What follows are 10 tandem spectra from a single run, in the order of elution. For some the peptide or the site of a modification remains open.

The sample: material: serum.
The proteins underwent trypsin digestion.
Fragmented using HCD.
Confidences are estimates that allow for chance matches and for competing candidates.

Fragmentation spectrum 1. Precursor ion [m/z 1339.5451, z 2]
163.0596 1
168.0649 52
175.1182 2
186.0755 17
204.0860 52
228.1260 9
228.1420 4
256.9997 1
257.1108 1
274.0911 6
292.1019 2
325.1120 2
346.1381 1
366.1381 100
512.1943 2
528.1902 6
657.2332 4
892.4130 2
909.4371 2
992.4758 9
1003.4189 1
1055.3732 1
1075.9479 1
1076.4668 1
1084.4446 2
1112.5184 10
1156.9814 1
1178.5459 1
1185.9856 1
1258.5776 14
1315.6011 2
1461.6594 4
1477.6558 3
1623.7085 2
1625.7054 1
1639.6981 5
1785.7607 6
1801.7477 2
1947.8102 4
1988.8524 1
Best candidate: no reliable match

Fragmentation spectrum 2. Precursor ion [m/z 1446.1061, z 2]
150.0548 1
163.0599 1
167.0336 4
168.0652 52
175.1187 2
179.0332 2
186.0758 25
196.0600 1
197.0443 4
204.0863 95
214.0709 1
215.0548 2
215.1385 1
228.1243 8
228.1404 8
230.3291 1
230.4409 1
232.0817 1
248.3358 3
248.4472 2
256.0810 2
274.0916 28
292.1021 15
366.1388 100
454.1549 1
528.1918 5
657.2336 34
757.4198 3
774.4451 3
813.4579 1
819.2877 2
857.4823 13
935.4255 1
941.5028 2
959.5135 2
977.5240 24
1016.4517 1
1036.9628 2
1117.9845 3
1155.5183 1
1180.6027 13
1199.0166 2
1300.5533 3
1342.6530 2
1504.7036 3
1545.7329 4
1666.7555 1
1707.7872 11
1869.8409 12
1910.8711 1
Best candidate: TLLN[Glycan:HexNAc5Hex5NeuAc1]ASR (prob. 90%)
Modified residues: an N-glycan of composition HexNAc5Hex5NeuAc1 on N4
Precursor error: +0.6 ppm
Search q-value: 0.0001
Assigned peaks: HexNAc-2H2O oxonium at 168.0652 | y1 at 175.1187 | HexNAc-H2O oxonium at 186.0758 | HexNAc oxonium at 204.0863 | b2 at 215.1385 | NeuAc-H2O oxonium at 274.0916 | NeuAc oxonium at 292.1021 | HexHexNAc oxonium at 366.1388 | Hex2HexNAc oxonium at 528.1918 | HexHexNAcNeuAc oxonium at 657.2336 | Y0 at 774.4451 | Y1 at 977.5240 | Y2 at 1180.6027 | Y3 at 1342.6530 | Y4 at 1504.7036 | Y5 at 1666.7555

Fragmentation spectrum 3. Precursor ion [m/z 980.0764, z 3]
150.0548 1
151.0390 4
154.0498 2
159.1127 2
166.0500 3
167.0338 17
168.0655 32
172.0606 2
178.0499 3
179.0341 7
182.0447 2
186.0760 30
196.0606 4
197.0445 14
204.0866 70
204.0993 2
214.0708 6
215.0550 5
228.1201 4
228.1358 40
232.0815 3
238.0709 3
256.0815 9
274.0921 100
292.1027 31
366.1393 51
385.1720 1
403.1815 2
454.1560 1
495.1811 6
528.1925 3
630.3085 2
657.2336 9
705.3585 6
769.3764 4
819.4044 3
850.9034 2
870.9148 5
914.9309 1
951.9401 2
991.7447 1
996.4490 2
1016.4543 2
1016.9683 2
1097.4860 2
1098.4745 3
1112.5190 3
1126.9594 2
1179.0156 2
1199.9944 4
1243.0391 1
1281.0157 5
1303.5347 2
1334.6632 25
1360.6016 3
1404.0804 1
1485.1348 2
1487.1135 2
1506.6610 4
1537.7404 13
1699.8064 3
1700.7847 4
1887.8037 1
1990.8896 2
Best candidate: none found

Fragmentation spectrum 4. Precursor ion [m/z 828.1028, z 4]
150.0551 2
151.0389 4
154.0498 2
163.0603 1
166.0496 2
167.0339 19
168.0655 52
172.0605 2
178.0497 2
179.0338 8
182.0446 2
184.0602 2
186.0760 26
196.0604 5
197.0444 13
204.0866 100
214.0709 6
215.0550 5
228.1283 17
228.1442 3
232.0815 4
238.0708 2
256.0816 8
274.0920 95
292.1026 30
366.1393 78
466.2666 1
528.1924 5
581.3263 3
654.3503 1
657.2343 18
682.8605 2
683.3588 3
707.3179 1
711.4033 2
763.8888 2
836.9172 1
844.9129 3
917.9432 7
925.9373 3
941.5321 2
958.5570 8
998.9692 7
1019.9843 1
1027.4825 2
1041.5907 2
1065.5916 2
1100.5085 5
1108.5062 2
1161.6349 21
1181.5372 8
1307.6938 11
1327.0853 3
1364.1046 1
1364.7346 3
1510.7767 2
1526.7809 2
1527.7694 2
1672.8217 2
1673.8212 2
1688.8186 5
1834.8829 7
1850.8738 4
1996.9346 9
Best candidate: none found

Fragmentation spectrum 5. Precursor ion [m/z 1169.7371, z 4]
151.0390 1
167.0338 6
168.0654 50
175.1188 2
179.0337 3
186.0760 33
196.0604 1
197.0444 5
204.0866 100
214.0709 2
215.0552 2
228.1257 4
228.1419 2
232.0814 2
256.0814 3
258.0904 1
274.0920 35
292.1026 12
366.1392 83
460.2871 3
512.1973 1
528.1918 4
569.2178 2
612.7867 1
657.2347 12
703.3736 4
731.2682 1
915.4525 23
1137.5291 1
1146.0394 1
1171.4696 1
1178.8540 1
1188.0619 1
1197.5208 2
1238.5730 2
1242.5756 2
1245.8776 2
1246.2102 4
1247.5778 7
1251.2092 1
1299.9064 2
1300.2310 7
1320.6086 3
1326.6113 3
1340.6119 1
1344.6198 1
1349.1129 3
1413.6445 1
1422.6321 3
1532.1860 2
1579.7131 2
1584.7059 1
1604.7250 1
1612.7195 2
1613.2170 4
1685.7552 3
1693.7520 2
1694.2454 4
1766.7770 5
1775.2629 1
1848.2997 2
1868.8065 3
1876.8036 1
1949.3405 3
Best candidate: unidentified

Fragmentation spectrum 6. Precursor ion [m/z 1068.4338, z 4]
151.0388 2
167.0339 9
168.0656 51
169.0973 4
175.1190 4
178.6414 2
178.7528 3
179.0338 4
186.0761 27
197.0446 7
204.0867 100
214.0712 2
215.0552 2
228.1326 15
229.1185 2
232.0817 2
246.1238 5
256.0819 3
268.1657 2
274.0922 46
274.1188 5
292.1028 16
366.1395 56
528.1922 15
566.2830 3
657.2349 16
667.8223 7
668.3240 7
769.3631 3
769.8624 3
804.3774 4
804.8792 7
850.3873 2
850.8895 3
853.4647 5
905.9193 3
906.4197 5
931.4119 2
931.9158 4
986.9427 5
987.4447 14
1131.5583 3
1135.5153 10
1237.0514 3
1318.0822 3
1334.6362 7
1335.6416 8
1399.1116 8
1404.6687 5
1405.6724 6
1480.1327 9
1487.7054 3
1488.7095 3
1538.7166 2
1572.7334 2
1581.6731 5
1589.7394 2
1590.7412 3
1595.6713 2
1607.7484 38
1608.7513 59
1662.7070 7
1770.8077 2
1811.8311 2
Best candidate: not identified

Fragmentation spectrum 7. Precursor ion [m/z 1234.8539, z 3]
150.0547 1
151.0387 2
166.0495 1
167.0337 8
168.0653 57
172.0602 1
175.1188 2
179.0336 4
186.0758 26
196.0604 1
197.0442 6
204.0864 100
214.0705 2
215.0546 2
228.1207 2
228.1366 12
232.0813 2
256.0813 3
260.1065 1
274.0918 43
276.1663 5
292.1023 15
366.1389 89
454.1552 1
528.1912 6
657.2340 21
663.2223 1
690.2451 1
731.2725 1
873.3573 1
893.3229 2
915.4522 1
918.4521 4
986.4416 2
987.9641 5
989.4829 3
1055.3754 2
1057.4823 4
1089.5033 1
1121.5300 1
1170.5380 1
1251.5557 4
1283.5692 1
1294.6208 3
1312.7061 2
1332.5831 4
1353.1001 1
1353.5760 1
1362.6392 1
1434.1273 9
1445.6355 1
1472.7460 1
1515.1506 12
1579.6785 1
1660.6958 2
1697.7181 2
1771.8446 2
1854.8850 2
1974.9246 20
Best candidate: VC[Carbamidomethyl]QDC[Carbamidomethyl]PLLAPLNDTR, glycosylated (about 1931 Da of glycan, composition uncertain) (prob. 90%)
Assigned peaks: HexNAc-2H2O oxonium at 168.0653 | y1 at 175.1188 | HexNAc-H2O oxonium at 186.0758 | HexNAc oxonium at 204.0864 | b2 at 260.1065 | y2 at 276.1663 | HexHexNAc oxonium at 366.1389 | Hex2HexNAc oxonium at 528.1912 | b5 at 663.2223 | b7 at 873.3573 | b8 at 986.4416 | Y1(2+) at 987.9641 | b9 at 1057.4823 | Y2(2+) at 1089.5033 | Y3(2+) at 1170.5380 | Y4(2+) at 1251.5557 | Y5(2+) at 1332.5831 | Y0 at 1771.8446 | Y1 at 1974.9246

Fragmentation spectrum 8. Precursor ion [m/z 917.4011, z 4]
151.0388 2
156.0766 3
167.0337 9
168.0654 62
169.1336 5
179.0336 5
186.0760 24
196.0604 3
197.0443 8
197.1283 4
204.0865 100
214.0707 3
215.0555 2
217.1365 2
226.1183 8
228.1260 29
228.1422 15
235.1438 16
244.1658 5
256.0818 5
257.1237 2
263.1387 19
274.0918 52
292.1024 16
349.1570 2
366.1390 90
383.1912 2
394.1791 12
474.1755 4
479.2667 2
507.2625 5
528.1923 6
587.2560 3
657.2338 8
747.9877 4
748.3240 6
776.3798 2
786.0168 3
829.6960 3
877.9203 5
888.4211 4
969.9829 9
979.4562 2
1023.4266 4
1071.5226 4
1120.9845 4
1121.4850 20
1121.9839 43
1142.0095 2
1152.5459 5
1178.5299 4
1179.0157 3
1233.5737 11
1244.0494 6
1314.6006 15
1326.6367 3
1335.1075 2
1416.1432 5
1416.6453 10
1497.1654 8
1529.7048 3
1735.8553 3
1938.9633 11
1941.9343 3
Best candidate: ALPQPQNVTSLLGC[Carbamidomethyl]TH carrying about 1931 Da of N-glycan of unsettled composition (prob. 90%)
Assigned peaks: y1 at 156.0766 | HexNAc-2H2O oxonium at 168.0654 | HexNAc-H2O oxonium at 186.0760 | HexNAc oxonium at 204.0865 | int(PQ) at 226.1183 | y2 at 257.1237 | HexHexNAc oxonium at 366.1390 | y4 at 474.1755 | Hex2HexNAc oxonium at 528.1923 | y5 at 587.2560 | y14(2+) at 776.3798 | y8 at 888.4211 | Y1(2+) at 969.9829 | Y2(2+) at 1071.5226 | Y3(2+) at 1152.5459 | Y4(2+) at 1233.5737 | Y5(2+) at 1314.6006 | y12 at 1326.6367 | Y1 at 1938.9633

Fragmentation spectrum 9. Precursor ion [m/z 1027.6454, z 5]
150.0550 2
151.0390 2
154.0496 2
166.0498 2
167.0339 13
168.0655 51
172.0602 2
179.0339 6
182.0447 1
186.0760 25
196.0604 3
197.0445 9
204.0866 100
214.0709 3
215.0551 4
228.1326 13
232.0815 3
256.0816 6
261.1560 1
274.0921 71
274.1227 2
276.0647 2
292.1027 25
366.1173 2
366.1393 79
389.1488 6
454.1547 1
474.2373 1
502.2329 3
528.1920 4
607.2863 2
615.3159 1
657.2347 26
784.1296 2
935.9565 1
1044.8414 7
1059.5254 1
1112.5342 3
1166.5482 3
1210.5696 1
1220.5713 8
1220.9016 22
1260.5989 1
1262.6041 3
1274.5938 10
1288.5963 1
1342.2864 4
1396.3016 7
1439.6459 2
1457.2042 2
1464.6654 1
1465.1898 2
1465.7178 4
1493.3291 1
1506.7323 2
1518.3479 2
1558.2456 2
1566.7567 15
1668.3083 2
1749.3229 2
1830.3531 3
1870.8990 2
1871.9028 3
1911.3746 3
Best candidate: IC[Carbamidomethyl]DLLVANNHFAHFFAPQN[Glycan:HexNAc4Hex5NeuAc2]LTNMNK (prob. 90%)
Modified residues: carbamidomethylation on C2 and an N-glycan of composition HexNAc4Hex5NeuAc2 on N19
Precursor error: +0.4 ppm
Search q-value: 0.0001
Assigned peaks: HexNAc-2H2O oxonium at 168.0655 | HexNAc-H2O oxonium at 186.0760 | HexNAc oxonium at 204.0866 | int(NL) at 228.1326 | y2 at 261.1560 | NeuAc-H2O oxonium at 274.0921 | b2 at 274.1227 | int(C[Carbamidomethyl]D) at 276.0647 | NeuAc oxonium at 292.1027 | HexHexNAc oxonium at 366.1393 | b3 at 389.1488 | a4 at 474.2373 | b4 at 502.2329 | Hex2HexNAc oxonium at 528.1920 | y5 at 607.2863 | b5 at 615.3159 | HexHexNAcNeuAc oxonium at 657.2347 | b16(2+) at 935.9565 | Y1(3+) at 1044.8414 | y9 at 1059.5254 | Y3(3+) at 1166.5482 | Y4(3+) at 1220.5713 | Y4(3+) M+1 at 1220.9016 | y11-NH3 at 1260.5989 | Y5(3+) at 1274.5938 | Y1(2+) at 1566.7567 | Y2(2+) at 1668.3083 | Y3(2+) at 1749.3229 | Y4(2+) at 1830.3531 | b16 at 1870.8990 | b16 M+1 at 1871.9028 | Y5(2+) at 1911.3746

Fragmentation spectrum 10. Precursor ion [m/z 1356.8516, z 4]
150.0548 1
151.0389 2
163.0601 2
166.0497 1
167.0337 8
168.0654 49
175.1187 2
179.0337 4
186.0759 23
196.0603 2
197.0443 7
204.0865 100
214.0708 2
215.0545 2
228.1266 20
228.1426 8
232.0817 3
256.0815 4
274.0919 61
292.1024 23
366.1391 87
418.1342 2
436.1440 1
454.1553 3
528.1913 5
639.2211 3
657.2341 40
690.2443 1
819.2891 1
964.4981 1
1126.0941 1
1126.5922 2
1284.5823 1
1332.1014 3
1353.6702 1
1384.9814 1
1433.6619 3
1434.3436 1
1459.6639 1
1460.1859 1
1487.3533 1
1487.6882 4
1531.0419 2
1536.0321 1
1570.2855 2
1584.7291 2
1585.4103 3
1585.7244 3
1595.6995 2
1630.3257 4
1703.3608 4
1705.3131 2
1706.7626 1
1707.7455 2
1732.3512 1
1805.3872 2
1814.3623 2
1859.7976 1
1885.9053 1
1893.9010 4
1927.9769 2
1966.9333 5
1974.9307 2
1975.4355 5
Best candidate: not identified